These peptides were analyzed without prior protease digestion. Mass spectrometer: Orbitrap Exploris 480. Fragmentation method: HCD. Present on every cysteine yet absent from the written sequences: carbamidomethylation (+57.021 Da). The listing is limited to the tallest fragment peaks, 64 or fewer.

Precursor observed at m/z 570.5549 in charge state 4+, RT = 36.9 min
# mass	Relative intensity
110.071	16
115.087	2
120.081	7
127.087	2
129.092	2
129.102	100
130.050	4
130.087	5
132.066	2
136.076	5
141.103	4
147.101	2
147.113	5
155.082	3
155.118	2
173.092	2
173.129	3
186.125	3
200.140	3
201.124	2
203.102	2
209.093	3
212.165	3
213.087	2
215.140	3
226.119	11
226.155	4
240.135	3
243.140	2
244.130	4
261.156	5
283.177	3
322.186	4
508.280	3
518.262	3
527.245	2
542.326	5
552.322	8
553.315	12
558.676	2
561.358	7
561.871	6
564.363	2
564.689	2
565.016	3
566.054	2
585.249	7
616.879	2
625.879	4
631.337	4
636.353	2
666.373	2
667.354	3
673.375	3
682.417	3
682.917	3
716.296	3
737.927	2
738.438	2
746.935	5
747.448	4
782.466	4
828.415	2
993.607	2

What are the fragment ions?
y1 +K: 147.11
y8: 993.61
y9^2 +K: 561.36
y10^2 +E: 625.88
y11^2 +I: 682.42
y12^2 +E: 746.94
y13^2 +A: 782.47
y16^3 +PDM: 636.35
b1 +[Acetyl]-S: 130.05
b5: 585.25
b6 +M: 716.30
y1-H2O: 129.10
y1-NH3: 130.09
y10-H2O^2: 616.88
y12-H2O^2: 737.93
y12-NH3^2: 738.44
p-H2O^4: 566.05
immonium F: 120.08
y11^2 iso1: 682.92

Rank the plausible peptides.
#1 [Acetyl]-SDKPDMAEIEKFDKSKLKK (confidence 0.99)

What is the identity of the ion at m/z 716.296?
The m/z 716.296 peak is b6, meaning the first 6 residues (SDKPDM), charge 1+.

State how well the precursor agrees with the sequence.
Against the calculated m/z of 570.5542, the error is +1.1 ppm.

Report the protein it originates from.
Thymosin beta-4 (TMSB4X, P62328), residues 2 to 20.

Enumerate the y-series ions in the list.
y1, y8, y9, y10, y11, y12, y13 and y16.